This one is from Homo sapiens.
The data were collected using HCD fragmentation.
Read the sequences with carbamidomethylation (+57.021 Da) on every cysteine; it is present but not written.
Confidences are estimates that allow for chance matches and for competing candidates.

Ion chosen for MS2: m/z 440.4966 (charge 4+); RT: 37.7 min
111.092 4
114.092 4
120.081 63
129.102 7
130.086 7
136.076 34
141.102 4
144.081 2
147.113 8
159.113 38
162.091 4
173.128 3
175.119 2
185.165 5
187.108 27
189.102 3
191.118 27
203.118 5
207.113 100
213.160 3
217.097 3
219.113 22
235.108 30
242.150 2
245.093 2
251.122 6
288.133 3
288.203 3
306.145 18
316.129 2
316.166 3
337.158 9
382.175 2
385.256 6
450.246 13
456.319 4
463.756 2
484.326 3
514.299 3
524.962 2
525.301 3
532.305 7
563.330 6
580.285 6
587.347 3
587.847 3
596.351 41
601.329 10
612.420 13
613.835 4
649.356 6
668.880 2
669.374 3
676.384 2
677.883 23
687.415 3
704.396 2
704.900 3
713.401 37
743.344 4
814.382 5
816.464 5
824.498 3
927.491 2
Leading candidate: VSFAYPNRPDRPVLK
Assignment confidence: almost certain
Molecular formula: C81H127N23O21 | Precursor mass error: -0.2 ppm | Cleavages seen: 8 of 14 | Source protein: Antigen peptide transporter 2 (TAP2, Q03519) | Residues: 473-487 | Organism: Homo sapiens | Neutral mass: 1757.957 Da | Residues the ladder does not order: V1-S2, P6-R8, P9-D10, P12-L14
Peaks accounted for:
111.092 4 unknown
114.092 4 unknown
120.081 63 imm F
129.102 7 y1-H2O
130.086 7 y1-NH3
136.076 34 imm Y
141.102 4 unknown
144.081 2 unknown
147.113 8 y1
159.113 38 a2
162.091 4 unknown
173.128 3 unknown
175.119 2 unknown
185.165 5 internal VL-CO
187.108 27 b2
189.102 3 unknown
191.118 27 internal FA-CO
203.118 5 unknown
207.113 100 internal SF-CO
213.160 3 internal VL
217.097 3 internal SF-H2O
219.113 22 internal FA
235.108 30 internal SF
242.150 2 unknown
245.093 2 unknown
251.122 6 unknown
288.133 3 internal SFA-H2O
288.203 3 unknown
306.145 18 internal SFA
316.129 2 unknown
316.166 3 b3-H2O
337.158 9 unknown
382.175 2 internal FAY
385.256 6 unknown
450.246 13 unknown
456.319 4 y4
463.756 2 unknown
484.326 3 unknown
514.299 3 unknown
524.962 2 y13^3
525.301 3 y13^3 13C
532.305 7 unknown
563.330 6 unknown
580.285 6 internal PNRPD
587.347 3 y10-H2O^2
587.847 3 y10-H2O^2 13C
596.351 41 y10^2
601.329 10 unknown
612.420 13 y5
613.835 4 unknown
649.356 6 unknown
668.880 2 y11-H2O^2
669.374 3 y11-NH3^2
676.384 2 unknown
677.883 23 y11^2
687.415 3 unknown
704.396 2 y12-H2O^2
704.900 3 y12-H2O^2 13C
713.401 37 y12^2
743.344 4 unknown
814.382 5 unknown
816.464 5 unknown
824.498 3 y7
927.491 2 unknown